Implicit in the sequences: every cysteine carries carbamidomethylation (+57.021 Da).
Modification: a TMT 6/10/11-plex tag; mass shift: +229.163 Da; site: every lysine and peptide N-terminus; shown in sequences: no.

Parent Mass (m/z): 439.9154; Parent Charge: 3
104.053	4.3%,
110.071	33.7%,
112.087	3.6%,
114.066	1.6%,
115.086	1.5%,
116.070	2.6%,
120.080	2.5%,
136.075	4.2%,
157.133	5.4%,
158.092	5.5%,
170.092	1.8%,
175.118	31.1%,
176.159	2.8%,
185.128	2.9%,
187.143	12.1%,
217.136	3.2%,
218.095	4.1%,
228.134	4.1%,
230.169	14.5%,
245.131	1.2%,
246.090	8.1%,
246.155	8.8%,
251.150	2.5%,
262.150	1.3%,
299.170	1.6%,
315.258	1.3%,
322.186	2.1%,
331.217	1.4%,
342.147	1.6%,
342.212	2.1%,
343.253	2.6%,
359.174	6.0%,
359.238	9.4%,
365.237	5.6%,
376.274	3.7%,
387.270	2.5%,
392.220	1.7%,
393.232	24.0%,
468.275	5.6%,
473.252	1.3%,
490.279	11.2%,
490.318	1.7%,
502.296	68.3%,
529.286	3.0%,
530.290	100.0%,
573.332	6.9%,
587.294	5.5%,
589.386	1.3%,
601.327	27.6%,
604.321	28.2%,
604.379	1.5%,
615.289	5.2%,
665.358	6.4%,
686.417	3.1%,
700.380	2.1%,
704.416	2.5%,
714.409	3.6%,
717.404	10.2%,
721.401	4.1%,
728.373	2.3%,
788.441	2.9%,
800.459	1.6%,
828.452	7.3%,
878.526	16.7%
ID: YHALNMIAR
Probability: 99%
Lower-ranked matches: nothing close
Calculated mass: 1316.7226 Da
Matched intensity: 83%
Backbone bonds with an ion: 8 of 8
Taxon: Nematostella vectensis
Residues whose order the peaks leave open: none
Peak annotations:
y1+: 175.12
y2+: 246.16
y3+: 359.24
y4+: 490.28
y5+: 604.32
y6+: 717.40
y7+: 788.44
b1+: 393.23
b2+: 530.29
b3+: 601.33
b4+: 714.41
b5+: 828.45
y1-NH3+: 158.09
y3-NH3+: 342.21
y4-NH3+: 473.25
y5-NH3+: 587.29
y6-NH3+: 700.38
a1+: 365.24
a2+: 502.30
a3+: 573.33
a4+: 686.42
a5+: 800.46
int. AL-CO: 157.13
int. AL: 185.13
int. MI-CO: 217.14
int. NM-CO: 218.10
int. LN: 228.13
int. MI: 245.13
int. NM: 246.09
int. ALN: 299.17
int. HAL: 322.19
int. LNM: 359.17
imm(M): 104.05
imm(H): 110.07
imm(R-NH3): 112.09
imm(Y): 136.08
tag ion: 230.17

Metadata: organism=Nematostella vectensis. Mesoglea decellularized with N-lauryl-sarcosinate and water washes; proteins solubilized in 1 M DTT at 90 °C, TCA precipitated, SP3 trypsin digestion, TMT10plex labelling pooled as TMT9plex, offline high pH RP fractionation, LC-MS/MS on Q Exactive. Sample details: material: decellularized mesoglea (extracellular matrix). Peptides were generated by digestion with trypsin. Measurements were performed with Q Exactive as the instrument.